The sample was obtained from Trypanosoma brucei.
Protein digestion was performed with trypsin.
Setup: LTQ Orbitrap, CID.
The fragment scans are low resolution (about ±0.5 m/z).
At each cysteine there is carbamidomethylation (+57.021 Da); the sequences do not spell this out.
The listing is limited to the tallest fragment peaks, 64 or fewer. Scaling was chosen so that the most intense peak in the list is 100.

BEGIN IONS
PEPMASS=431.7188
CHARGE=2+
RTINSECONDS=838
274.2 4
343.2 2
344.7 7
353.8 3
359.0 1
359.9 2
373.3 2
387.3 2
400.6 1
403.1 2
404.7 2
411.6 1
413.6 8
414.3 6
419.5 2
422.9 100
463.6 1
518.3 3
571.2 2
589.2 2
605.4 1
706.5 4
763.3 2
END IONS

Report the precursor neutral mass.
Applying (m/z − 1.00728) × 2 yields 861.423 Da.

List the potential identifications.
VGTSDEVR
Probability: 0.99

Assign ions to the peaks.
y2 274.2
y6++ 353.8
y3 403.1
precursor-H2O++ 422.9
y4 518.3
b6-H2O 571.2
y6 706.5
y7 763.3

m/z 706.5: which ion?
You are looking at y6 at m/z 706.5, which corresponds to the last 6 residues (TSDEVR), charge 1+.

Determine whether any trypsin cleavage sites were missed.
No, none.